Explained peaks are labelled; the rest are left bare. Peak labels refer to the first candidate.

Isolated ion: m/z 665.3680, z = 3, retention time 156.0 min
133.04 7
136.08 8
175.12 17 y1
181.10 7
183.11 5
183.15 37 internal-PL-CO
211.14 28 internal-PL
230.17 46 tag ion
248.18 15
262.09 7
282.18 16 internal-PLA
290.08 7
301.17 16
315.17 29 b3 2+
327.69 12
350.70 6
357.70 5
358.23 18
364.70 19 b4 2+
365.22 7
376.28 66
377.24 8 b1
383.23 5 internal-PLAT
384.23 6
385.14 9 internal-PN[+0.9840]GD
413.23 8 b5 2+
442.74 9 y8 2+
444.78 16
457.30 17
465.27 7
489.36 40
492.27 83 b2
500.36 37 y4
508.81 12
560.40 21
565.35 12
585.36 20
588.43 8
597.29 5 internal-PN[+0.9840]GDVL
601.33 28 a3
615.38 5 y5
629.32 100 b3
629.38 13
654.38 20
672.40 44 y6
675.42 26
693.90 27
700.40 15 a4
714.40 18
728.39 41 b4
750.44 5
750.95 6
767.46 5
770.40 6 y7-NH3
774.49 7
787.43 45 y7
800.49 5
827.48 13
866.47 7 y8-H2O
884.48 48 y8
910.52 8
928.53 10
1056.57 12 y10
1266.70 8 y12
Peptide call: [+229.1629]-FDHVPLATPN[+0.9840]GDVLIR (confident, 99%)
Mods: a TMT 6/10/11-plex tag on the N-terminus and deamidation on N10
Formula: C88[13C]4H145N22[15N]O26
From protein: ATP-binding cassette sub-family D member 3 (ABCD3, P28288)
Organism: Homo sapiens
Neutral mass: 1993.082 Da
Residues whose order the peaks leave open: A7-T8, V13-I15

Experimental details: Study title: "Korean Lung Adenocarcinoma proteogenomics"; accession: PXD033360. Species of origin: Homo sapiens. Recorded for this sample: material: lung tissue; clinical group: never-smoker lung adenocarcinoma without EGFR or ALK alteration; extract: tryptic peptides, high-pH reversed-phase fraction, global proteome; fraction: 16. Protease: trypsin. The spectra come from Q Exactive, and fragmentation was by HCD.